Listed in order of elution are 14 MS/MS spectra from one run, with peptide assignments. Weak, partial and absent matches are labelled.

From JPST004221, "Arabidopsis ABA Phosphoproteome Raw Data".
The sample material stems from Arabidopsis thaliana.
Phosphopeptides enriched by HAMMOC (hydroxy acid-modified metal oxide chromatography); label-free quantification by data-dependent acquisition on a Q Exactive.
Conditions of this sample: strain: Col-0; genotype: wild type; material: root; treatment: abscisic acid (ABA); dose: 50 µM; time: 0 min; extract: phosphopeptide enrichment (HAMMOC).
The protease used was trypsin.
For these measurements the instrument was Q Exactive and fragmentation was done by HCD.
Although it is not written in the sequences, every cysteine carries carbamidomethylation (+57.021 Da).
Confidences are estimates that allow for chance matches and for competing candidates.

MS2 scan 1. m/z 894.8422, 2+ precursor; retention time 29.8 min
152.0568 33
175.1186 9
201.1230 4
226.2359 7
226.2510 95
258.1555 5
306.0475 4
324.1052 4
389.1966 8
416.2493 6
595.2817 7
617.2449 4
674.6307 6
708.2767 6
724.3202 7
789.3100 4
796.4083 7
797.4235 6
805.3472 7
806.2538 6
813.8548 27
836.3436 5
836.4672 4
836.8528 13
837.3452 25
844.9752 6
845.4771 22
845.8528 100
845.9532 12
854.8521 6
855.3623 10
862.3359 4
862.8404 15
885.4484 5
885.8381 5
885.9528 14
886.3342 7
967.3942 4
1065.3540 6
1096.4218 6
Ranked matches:
  ISEQHEMQGM[Oxidation]DMT[Phospho]R (90%)
  ISEQHEMQGMDM[Oxidation]T[Phospho]R (5%)
Measured neutral mass: 1787.670 Da
What each peak is (top candidate):
- p-H3PO4++, 845.8528
- p-CH4SO++, 862.8404
- b7, 855.3623
- y1, 175.1186
- y3-H3PO4, 389.1966
- b6, 724.3202
- b5, 595.2817
- p-H2O++ iso1, 886.3342
- y9-H3PO4, 1096.4218
- y8, 1065.3540
- y6, 806.2538
- y6-H3PO4, 708.2767
- p-H2O++, 885.8381
- y7-H3PO4, 836.3436
- y2-H3PO4, 258.1555
- y13-H3PO4++, 789.3100
- y10-H3PO4++, 617.2449
- b2, 201.1230

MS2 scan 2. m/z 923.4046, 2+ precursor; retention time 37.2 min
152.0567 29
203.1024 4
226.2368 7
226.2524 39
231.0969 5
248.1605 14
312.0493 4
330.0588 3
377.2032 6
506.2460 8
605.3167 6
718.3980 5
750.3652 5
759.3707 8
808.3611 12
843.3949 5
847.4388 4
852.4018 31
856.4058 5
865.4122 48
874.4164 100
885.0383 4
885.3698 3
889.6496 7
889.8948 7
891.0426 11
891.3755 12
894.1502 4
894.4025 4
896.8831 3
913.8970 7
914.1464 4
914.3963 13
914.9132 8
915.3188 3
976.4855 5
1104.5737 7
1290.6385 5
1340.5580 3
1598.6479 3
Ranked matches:
  TEGTS[Phospho]GEKEEIVEETK (60%)
  TEGT[Phospho]SGEKEEIVEETK (40%)
Measured neutral mass: 1844.795 Da
What each peak is (top candidate):
- p-H3PO4++, 874.4164
- y2, 248.1605
- p-H2O++, 914.3963
- y14++, 808.3611
- y4, 506.2460
- y14-H3PO4++, 759.3707
- y9, 1104.5737
- y3, 377.2032
- y5, 605.3167
- y11, 1290.6385
- y8, 976.4855
- b2, 231.0969
- y6, 718.3980
- y7, 847.4388
- a2, 203.1024
- b12, 1340.5580
- b14, 1598.6479

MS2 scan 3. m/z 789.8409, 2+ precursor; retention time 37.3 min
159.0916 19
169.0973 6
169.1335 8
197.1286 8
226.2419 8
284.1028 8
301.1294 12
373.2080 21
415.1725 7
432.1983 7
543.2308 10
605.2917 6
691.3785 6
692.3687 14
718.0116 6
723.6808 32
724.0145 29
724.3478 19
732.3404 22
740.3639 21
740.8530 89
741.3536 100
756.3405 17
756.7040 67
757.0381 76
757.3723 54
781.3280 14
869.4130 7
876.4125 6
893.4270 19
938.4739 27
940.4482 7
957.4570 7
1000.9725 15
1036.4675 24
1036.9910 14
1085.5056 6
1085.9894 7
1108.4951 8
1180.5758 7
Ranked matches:
  WNNQPVHS[Phospho]YPEK (90%)
Measured neutral mass: 1577.667 Da
What each peak is:
- p-H3PO4++ iso1, 741.3536
- p-H3PO4++, 740.8530
- y8-H3PO4, 938.4739
- y3, 373.2080
- immonium W, 159.0916
- p-NH3++, 781.3280
- b2, 301.1294
- b4, 543.2308
- b2-NH3, 284.1028
- b9-H3PO4, 1108.4951
- b3, 415.1725
- y10-H3PO4, 1180.5758
- y5-H3PO4, 605.2917
- b7, 876.4125

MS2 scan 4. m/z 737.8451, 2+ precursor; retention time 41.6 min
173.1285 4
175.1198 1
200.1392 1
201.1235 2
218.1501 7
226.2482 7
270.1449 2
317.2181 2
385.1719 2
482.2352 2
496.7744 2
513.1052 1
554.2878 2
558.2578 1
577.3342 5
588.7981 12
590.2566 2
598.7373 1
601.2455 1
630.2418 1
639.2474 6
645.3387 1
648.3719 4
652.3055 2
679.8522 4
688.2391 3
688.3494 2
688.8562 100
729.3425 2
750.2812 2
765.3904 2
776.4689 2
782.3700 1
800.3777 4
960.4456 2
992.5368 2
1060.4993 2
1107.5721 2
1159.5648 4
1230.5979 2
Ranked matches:
  SLS[Phospho]DSEKAPYVAK (99%)
Measured neutral mass: 1473.676 Da
What each peak is:
- p-H3PO4++, 688.8562
- y11-H3PO4++, 588.7981
- y2, 218.1501
- y5, 577.3342
- b11-H3PO4, 1159.5648
- a2, 173.1285
- y6, 648.3719
- b8-H3PO4, 800.3777
- y7, 776.4689
- y10++, 554.2878
- b3-H3PO4, 270.1449
- b2, 201.1235
- y10, 1107.5721
- y9, 992.5368
- b12-H3PO4, 1230.5979
- y3, 317.2181
- b10-H3PO4, 1060.4993
- b4-H3PO4, 385.1719
- y9++, 496.7744
- b6-H3PO4, 601.2455
- y2-H2O, 200.1392
- y12-H3PO4++, 645.3387

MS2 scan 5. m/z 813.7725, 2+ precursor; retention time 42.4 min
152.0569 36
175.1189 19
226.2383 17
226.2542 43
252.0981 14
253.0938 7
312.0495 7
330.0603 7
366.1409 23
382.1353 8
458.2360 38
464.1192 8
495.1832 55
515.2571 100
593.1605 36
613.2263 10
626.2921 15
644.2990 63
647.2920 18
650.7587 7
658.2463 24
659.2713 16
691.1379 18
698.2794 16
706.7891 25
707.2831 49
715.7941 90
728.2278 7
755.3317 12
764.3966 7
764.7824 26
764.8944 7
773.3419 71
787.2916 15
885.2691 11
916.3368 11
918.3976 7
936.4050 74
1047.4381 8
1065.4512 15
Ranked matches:
  [Acetyl]-AS[Phospho]S[Phospho]NEYEEGPGER (99%)
Measured neutral mass: 1625.530 Da
What each peak is:
- y5, 515.2571
- y8, 936.4050
- y7, 773.3419
- y6, 644.2990
- y4, 458.2360
- b5-H3PO4, 593.1605
- p-H3PO4++, 764.7824
- y1, 175.1189
- b5, 691.1379
- y9, 1065.4512
- y6-H2O, 626.2921
- y7-H2O, 755.3317
- b7-H3PO4, 885.2691
- y9-H2O, 1047.4381
- b4-H3PO4, 464.1192
- y8-H2O, 918.3976

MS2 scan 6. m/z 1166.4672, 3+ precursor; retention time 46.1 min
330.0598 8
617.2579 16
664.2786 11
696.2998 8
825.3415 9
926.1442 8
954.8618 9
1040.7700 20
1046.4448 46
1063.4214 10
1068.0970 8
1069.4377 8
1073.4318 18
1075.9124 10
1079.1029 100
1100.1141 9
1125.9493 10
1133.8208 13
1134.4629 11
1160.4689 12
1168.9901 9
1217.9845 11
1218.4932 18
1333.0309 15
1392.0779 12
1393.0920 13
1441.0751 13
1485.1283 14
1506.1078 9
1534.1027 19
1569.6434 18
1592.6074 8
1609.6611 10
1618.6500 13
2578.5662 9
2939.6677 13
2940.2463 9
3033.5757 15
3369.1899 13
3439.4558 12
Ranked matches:
  FDPAGESETEGQVNQSNDS[Phospho]VDEEKENCSSTK (85%)
  other (15%)
Measured neutral mass: 3496.380 Da
What each peak is:
- y29+++, 1079.1029
- y27++, 1534.1027
- y21++ iso1, 1218.4932
- b6, 617.2579
- y23++, 1333.0309
- y25++, 1441.0751
- y25-H3PO4++, 1392.0779
- p-H2O+++, 1160.4689
- y21++, 1217.9845
- y18++, 1075.9124
- y14-H3PO4, 1609.6611
- b10, 1063.4214
- y7, 825.3415
- y21-H3PO4++, 1168.9901
- y16++, 954.8618
- y13, 1592.6074
- y6, 696.2998

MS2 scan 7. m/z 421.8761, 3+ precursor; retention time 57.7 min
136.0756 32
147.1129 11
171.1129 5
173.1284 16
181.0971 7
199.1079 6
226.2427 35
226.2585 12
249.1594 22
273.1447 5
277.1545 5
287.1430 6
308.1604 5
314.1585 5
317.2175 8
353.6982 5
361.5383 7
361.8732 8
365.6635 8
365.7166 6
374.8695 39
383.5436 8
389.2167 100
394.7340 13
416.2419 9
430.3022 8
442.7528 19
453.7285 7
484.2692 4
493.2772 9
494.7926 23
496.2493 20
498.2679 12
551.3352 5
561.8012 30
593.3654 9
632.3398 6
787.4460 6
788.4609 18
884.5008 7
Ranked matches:
  T[Phospho]PTPGHYLGLK (65%)
  TPT[Phospho]PGHYLGLK (35%)
Measured neutral mass: 1262.606 Da
What each peak is (top candidate):
- p-H3PO4+++, 389.2167
- immonium Y, 136.0756
- internal-YL-CO, 249.1594
- y8++, 442.7528
- y1, 147.1129
- y5, 593.3654
- y9++, 493.2772
- y4, 430.3022
- y3, 317.2175
- y10+++ iso1, 361.8732
- b9-H3PO4++, 453.7285
- b2-H3PO4, 181.0971
- y10+++, 361.5383
- y8, 884.5008
- y7, 787.4460
- b6-H3PO4++, 287.1430
- internal-PT, 199.1079
- y6++, 365.7166
- internal-LG, 171.1129
- internal-YL, 277.1545
- y9-H2O++, 484.2692

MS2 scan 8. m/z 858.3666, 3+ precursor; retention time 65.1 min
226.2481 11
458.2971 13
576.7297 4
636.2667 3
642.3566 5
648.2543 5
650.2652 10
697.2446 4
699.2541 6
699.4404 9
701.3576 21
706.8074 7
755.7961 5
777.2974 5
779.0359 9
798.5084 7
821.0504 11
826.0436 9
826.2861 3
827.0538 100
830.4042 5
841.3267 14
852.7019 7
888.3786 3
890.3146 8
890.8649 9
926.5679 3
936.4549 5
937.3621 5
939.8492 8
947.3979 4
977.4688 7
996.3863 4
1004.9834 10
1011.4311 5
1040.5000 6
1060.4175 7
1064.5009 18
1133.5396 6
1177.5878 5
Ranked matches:
  T[Phospho]KNSNHDENEFISFEPNQNTK (60%)
  TKNS[Phospho]NHDENEFISFEPNQNTK (25%)
Measured neutral mass: 2572.078 Da
What each peak is (top candidate):
- y6, 701.3576
- y9, 1064.5009
- y8, 977.4688
- p-NH3+++, 852.7019
- y7, 830.4042
- y10, 1177.5878

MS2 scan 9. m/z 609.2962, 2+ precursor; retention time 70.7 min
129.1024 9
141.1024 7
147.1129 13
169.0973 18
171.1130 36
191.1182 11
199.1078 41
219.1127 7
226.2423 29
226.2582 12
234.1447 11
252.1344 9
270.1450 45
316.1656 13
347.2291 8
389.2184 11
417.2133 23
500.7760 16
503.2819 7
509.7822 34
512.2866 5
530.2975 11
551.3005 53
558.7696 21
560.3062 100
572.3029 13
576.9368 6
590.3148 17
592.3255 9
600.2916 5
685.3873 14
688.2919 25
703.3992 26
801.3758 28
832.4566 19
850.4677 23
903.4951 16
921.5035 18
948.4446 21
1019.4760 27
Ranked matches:
  TPAFLSSS[Phospho]LSK (45%)
  TPAFLSS[Phospho]SLSK (45%)
  TPAFLS[Phospho]SSLSK (5%)
Measured neutral mass: 1216.578 Da
What each peak is (top candidate):
- p-H3PO4++, 560.3062
- b3, 270.1450
- b2, 199.1078
- a2, 171.1130
- y10-H3PO4++, 509.7822
- y7, 801.3758
- y9, 1019.4760
- y7-H3PO4, 703.3992
- y6, 688.2919
- b4, 417.2133
- y8-H3PO4, 850.4677
- y10++, 558.7696
- y8, 948.4446
- y9-H3PO4, 921.5035
- internal-PA, 169.0973
- y6-H3PO4, 590.3148
- y1, 147.1129
- internal-PAF, 316.1656
- a4, 389.2184
- internal-AF-CO, 191.1182
- y2, 234.1447
- b5, 530.2975
- b3-H2O, 252.1344
- y1-H2O, 129.1024
- y3, 347.2291
- internal-PA-CO, 141.1024
- internal-AF, 219.1127
- y5-H3PO4, 503.2819
- b5-H2O, 512.2866
- p-H2O++, 600.2916

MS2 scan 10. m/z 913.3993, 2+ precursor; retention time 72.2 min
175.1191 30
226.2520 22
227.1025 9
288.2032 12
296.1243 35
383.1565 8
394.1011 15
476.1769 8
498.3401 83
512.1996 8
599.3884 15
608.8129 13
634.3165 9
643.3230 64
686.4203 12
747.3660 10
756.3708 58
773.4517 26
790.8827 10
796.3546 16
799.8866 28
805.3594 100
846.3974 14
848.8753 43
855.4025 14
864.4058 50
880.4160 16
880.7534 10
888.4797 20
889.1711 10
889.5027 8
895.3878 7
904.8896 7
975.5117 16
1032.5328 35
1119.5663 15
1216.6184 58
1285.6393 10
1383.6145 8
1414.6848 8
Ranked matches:
  [Acetyl]-SSPES[Phospho]PSGSDSSTPLIR (50%)
  [Acetyl]-SSPES[Phospho]PSGSDSSTPLLR (50%)
Measured neutral mass: 1824.784 Da
What each peak is (top candidate):
- y15++, 805.3594
- y4, 498.3401
- y13-H3PO4++, 643.3230
- y12, 1216.6184
- y15-H3PO4++, 756.3708
- p-H3PO4++, 864.4058
- y16++, 848.8753
- y10, 1032.5328
- b3-H2O, 296.1243
- y1, 175.1191
- y16-H3PO4++, 799.8866
- y7, 773.4517
- y8, 888.4797
- y9, 975.5117
- y15-H2O++, 796.3546
- y5, 599.3884
- y11, 1119.5663
- internal-PES[Phospho], 394.1011
- y12++, 608.8129
- y6, 686.4203
- y2, 288.2032
- y13-H3PO4, 1285.6393
- internal-PE, 227.1025
- b5-H3PO4, 512.1996
- y13, 1383.6145
- y14-H3PO4, 1414.6848
- p-NH3++, 904.8896

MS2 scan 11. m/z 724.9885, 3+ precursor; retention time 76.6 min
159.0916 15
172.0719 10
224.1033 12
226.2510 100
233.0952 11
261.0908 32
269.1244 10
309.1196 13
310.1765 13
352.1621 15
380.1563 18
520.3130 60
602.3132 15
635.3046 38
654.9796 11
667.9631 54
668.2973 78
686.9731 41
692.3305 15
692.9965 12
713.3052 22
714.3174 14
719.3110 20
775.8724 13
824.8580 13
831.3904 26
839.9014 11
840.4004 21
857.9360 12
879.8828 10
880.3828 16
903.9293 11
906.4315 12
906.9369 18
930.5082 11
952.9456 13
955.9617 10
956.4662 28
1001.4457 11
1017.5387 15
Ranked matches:
  NGPGAQS[Phospho]YDWSSSHVPLYK (98%)
Measured neutral mass: 2171.944 Da
What each peak is:
- y17+++ iso1, 668.2973
- y4, 520.3130
- y17+++, 667.9631
- y18+++, 686.9731
- y14-H3PO4++ iso1, 840.4004
- p-NH3+++, 719.3110
- b5-NH3, 380.1563
- y14-H2O++ iso1, 880.3828
- p-H3PO4+++, 692.3305
- y10++, 602.3132
- y9, 1017.5387
- immonium W, 159.0916
- y2, 310.1765
- y13-H3PO4++, 775.8724
- b4-NH3, 309.1196
- y13++, 824.8580
- y17++, 1001.4457
- y16-H3PO4++, 903.9293
- y8, 930.5082
- y14-H3PO4++, 839.9014
- b2, 172.0719
- b3, 269.1244
- y14-H2O++, 879.8828

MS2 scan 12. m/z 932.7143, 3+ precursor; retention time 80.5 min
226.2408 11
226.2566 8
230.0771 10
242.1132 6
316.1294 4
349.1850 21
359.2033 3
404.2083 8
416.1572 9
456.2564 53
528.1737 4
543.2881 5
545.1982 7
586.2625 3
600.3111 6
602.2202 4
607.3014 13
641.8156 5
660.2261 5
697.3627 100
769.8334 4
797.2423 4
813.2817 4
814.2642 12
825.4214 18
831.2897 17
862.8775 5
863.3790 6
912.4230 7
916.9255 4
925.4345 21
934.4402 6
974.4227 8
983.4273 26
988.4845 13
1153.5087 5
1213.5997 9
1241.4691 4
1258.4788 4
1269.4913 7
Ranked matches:
  DNWEDGNPGSWGTS[Phospho]PQYQPGSPPSR (95%)
  DNWEDGNPGSWGT[Phospho]SPQYQPGSPPSR (5%)
Organism: Arabidopsis thaliana | Measured neutral mass: 2795.121 Da
What each peak is (top candidate):
- y7, 697.3627
- y4, 456.2564
- y18++, 983.4273
- y7++, 349.1850
- y8, 825.4214
- b7, 831.2897
- y11++, 607.3014
- y9, 988.4845
- b7-NH3, 814.2642
- b2, 230.0771
- y11, 1213.5997
- b3, 416.1572
- y8-H2O++, 404.2083
- y18-H2O++, 974.4227
- b4, 545.1982
- y15++ iso1, 863.3790
- y6, 600.3111
- internal-PGS, 242.1132
- y18-H3PO4++, 934.4402
- y12-H3PO4++, 641.8156
- y15++, 862.8775
- b5, 660.2261
- y5, 543.2881
- y14++, 769.8334
- internal-WE, 316.1294
- b4-NH3, 528.1737
- b11, 1258.4788
- b7-H2O, 813.2817
- internal-PGSWGT, 586.2625
- y3, 359.2033

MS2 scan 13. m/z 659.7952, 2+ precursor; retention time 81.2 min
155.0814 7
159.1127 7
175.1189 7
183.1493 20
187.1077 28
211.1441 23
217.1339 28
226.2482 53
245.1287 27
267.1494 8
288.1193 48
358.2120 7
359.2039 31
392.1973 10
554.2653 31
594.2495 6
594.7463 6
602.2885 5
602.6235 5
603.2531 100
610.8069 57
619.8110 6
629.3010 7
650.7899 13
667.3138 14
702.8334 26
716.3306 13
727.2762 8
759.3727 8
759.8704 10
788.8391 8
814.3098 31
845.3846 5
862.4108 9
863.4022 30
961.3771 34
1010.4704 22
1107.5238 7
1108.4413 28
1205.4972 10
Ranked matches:
  IPFFSSNS[Phospho]PSR (80%)
  IPFFSS[Phospho]NSPSR (15%)
Measured neutral mass: 1317.576 Da
What each peak is (top candidate):
- y10++, 603.2531
- p-H3PO4++, 610.8069
- y8, 961.3771
- y7, 814.3098
- y3, 359.2039
- y10-H3PO4++, 554.2653
- y8-H3PO4, 863.4022
- internal-PF-CO, 217.1339
- y9, 1108.4413
- internal-PF, 245.1287
- b2, 211.1441
- y9-H3PO4, 1010.4704
- a2, 183.1493
- y7-H3PO4, 716.3306
- p-H2O++, 650.7899
- internal-PFF, 392.1973
- y10, 1205.4972
- b8-H3PO4, 862.4108
- y6, 727.2762
- y1, 175.1189
- b3, 358.2120
- y10-H3PO4, 1107.5238
- y6-H3PO4, 629.3010
- y10-H2O++ iso1, 594.7463
- y10-H2O++, 594.2495

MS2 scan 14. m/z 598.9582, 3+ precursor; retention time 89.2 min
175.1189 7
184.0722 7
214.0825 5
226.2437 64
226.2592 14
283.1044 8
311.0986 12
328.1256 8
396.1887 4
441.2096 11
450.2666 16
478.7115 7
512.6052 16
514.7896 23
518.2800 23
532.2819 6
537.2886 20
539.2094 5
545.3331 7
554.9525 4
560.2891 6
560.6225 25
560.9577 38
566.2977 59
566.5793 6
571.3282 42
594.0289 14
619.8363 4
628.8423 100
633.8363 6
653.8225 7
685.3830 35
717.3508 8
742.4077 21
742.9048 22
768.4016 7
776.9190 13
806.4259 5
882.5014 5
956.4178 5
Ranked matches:
  SGS[Phospho]NLDIENMRPLIR (90%)
  S[Phospho]GSNLDIENMRPLIR (10%)
Measured neutral mass: 1793.853 Da
What each peak is (top candidate):
- y10++, 628.8423
- p-H3PO4+++, 566.2977
- y9++, 571.3282
- y11++, 685.3830
- y8++, 514.7896
- y12++ iso1, 742.9048
- y12++, 742.4077
- y7++, 450.2666
- y13-H3PO4++, 776.9190
- b5-H3PO4, 441.2096
- b4-H3PO4, 328.1256
- y1, 175.1189
- b3-H3PO4, 214.0825
- y7-NH3, 882.5014
- y10-H2O++, 619.8363